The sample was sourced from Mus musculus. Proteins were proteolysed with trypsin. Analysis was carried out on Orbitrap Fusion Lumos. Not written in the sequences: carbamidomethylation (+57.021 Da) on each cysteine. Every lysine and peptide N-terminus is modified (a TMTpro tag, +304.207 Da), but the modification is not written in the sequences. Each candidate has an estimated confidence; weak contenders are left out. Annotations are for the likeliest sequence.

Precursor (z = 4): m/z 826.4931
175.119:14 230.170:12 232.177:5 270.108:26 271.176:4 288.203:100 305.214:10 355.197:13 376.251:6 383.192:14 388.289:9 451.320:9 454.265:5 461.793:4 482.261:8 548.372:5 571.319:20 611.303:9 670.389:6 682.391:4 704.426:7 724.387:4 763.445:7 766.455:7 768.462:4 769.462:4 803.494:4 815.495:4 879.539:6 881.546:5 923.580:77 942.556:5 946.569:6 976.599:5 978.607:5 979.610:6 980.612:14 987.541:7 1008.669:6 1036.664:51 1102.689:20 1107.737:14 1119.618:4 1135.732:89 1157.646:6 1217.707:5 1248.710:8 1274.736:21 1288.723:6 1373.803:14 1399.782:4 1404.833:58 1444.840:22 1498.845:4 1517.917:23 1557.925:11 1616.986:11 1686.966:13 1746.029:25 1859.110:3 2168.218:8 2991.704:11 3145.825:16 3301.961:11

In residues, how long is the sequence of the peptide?
A total of 23 residues.

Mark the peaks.
175.12 y1 +R
288.20 y2 +I
571.32 y5 +PAD
670.39 y6 +V
1102.69 y7 +K
1217.71 y8 +D
1274.74 y9 +G
1373.80 y10 +V
1444.84 y11 +A
1557.93 y12 +I
1686.97 y13 +E
2168.22 y18
376.25 b1 +A
923.58 b3 +KD
1036.66 b4 +I
1135.73 b5 +V
1404.83 b8 +PGD
1517.92 b9 +I
1616.99 b10 +V
1746.03 b11 +E
1859.11 b12 +I
271.18 y2-NH3
1008.67 a4
1107.74 a5
270.11 internal-PGD
383.19 internal-PGDI
482.26 internal-PGDIV
611.30 internal-PGDIVE
704.43 internal-VGDK
305.21 tag ion

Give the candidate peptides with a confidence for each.
AKDIVPGDIVEIAVGDKVPADIR
Posterior probability: 0.99
Lower-ranked matches: none in contention

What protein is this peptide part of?
Sarcoplasmic/endoplasmic reticulum calcium ATPase 2 (Atp2a2, O55143), residues 142 to 164.